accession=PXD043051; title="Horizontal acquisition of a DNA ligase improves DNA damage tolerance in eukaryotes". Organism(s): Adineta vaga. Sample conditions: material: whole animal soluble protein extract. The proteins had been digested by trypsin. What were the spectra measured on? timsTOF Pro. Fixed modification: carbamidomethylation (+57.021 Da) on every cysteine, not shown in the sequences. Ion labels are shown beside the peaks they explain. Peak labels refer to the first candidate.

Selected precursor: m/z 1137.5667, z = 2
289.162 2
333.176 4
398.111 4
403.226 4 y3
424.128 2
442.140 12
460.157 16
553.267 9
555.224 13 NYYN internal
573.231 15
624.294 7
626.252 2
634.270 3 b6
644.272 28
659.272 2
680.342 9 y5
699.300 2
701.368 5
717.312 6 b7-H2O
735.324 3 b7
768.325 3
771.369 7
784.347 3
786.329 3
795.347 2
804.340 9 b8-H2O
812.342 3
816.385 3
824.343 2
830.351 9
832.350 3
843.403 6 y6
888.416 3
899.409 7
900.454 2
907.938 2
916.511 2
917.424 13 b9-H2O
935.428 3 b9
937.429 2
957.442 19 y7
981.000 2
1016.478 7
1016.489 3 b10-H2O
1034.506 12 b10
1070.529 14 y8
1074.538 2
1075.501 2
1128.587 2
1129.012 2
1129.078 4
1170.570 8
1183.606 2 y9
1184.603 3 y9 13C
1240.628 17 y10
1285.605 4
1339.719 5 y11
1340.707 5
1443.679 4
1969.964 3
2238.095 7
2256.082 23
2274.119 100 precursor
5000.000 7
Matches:
- TTTSDQTSIVGLLNYYNDLR, 99%
Mods: none; Chemical formula: C98H156N26O36; Calculated monoisotopic mass: 2273.1176 Da; Error: +0.6 ppm; Intensity explained: 49%; Cleavages seen: 10 of 19; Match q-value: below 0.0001; Order not fixed by the main ion series: T1-Q6, S8-I9, Y16-N17, D18-R20